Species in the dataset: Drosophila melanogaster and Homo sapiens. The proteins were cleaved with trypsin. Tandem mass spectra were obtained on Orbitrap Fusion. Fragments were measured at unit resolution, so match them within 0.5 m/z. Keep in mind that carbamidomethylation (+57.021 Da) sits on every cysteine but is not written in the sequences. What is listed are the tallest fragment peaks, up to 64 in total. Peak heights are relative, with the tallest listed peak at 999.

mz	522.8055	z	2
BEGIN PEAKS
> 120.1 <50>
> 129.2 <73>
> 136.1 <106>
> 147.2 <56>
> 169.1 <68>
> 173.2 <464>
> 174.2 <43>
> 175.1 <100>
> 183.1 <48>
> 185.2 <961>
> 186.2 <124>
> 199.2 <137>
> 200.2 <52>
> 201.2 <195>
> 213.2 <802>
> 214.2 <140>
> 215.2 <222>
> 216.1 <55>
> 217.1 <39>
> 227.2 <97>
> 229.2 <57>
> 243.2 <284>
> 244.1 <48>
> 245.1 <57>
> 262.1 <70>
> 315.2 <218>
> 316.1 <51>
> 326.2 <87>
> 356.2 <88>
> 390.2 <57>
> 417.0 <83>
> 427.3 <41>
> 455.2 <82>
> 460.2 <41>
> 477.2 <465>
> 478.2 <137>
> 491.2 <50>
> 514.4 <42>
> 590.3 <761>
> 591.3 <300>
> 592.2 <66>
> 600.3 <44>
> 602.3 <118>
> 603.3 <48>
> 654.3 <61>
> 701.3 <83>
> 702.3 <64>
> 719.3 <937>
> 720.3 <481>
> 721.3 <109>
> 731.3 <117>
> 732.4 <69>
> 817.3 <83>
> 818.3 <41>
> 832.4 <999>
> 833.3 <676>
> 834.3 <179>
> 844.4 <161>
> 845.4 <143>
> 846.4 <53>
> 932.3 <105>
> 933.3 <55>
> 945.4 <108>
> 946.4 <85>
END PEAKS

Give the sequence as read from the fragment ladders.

The precursor's neutral mass is 1043.596 Da, given m/z 522.8055 and charge 2+.

Starting from water plus a proton (19.018), the y series reads from the C-terminus:
y1 175.1: +156.1 = R
y2 262.1: +87.0 = S
y3 390.2: +128.1 = K/Q
y4 477.2: +87.0 = S
y5 590.3: +113.1 = L/I
y6 719.3: +129.0 = E
y7 832.4: +113.1 = L/I
y8 945.4: +113.0 = L/I
The whole peptide (MH+) lies 99.2 above the last y ion, matching V

For the b series, read from the N-terminus and start from a proton (1.007):
b2 213.2: +212.2 = perhaps D + P, or L/I + V (order unknown)
b3 326.2: +113.0 = L/I
b4 455.2: +129.0 = E

Peptide: VLIEISQSR | calculated mass: 1043.598 Da. Caveat: nothing in these steps tells L from I or K from Q.

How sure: high
Identified fragments:
- 175.1: y1
- 185.2: a2
- 213.2: b2
- 245.1: y2-NH3
- 262.1: y2
- 326.2: b3
- 390.2: y3
- 417.0: y7 2+
- 427.3: a4
- 455.2: b4
- 460.2: y4-NH3
- 477.2: y4
- 478.2: y4 M+1
- 590.3: y5
- 591.3: y5 M+1
- 701.3: y6-H2O
- 719.3: y6
- 720.3: y6 M+1
- 832.4: y7
- 833.3: y7 M+1
- 945.4: y8